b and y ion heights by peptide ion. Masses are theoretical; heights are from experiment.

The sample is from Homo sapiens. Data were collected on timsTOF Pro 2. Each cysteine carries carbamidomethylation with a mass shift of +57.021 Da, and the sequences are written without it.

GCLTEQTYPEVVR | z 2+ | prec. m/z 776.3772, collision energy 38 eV
218.059 13 b2
274.187 19 y2
331.143 41 b3
373.256 8 y3
432.191 18 b4
561.234 25 b5
599.351 100 y5
689.292 8 b6
762.414 31 y6
790.340 16 b7
863.462 18 y7
953.403 3 b8
991.521 10 y8
1120.563 19 y9
1221.611 14 y10
1334.695 7 y11

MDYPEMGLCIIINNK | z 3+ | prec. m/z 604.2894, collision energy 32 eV
261.156 50 y2
375.199 98 y3
410.138 28 b3
488.283 100 y4
601.367 80 y5
714.451 22 y6
824.295 54 b7
874.482 43 y7

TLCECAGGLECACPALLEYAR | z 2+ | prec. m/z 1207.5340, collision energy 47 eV
375.170 74 b3
409.219 54 y3
504.212 27 b4
538.262 96 y4
651.346 100 y5
664.243 58 b5
735.280 41 b6
764.430 69 y6
792.302 67 b7
835.467 12 y7
849.323 98 b8
932.520 72 y8
962.407 49 b9
1091.450 39 b10
1092.551 62 y9
1163.588 38 y10
1251.480 12 b11
1322.517 44 b12
1323.618 51 y11
1452.661 20 y12
1482.548 51 b13
1565.745 10 y13
1622.766 27 y14
1650.638 20 b15
1679.788 71 y15

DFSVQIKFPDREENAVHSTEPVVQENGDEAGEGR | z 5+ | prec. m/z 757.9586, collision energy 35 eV
232.140 10 y2
350.135 47 b3
361.183 64 y3
418.204 92 y4
449.203 23 b4
489.242 62 y5
517.213 30 y10^2
618.284 100 y6
733.311 44 y7
790.333 55 y8
818.441 11 b7
904.375 21 y9
938.465 37 b16^2
965.509 66 b8
1006.995 60 b17^2
1033.418 44 y10
1050.511 65 b18^2
1101.035 54 b19^2
1161.477 12 y11
1165.556 59 b20^2
1177.589 24 b10
1527.234 11 b27^2

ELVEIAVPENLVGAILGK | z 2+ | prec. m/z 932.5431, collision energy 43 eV
243.134 28 b2
317.218 11 y3
342.202 39 b3
430.302 18 y4
471.245 63 b4
558.361 21 y6
584.329 72 b5
655.366 56 b6
657.429 8 y7
754.435 31 b7
770.513 9 y8
884.556 12 y9
1013.599 7 y10
1110.652 100 y11
1207.657 8 b11
1209.720 21 y12
1280.757 35 y13
1393.841 5 y14
1522.884 15 y15
1621.952 21 y16

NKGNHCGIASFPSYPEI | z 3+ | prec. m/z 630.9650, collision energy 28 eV
243.145 100 b2
358.197 77 y3
476.725 28 b9^2
521.261 51 y4
551.268 23 b5
593.775 51 b11^2
608.293 47 y5
642.301 43 b12^2
685.817 54 b13^2
705.345 68 y6
767.349 28 b14^2
768.321 39 b7
852.414 25 y7
880.396 78 b16^2
1186.542 66 b11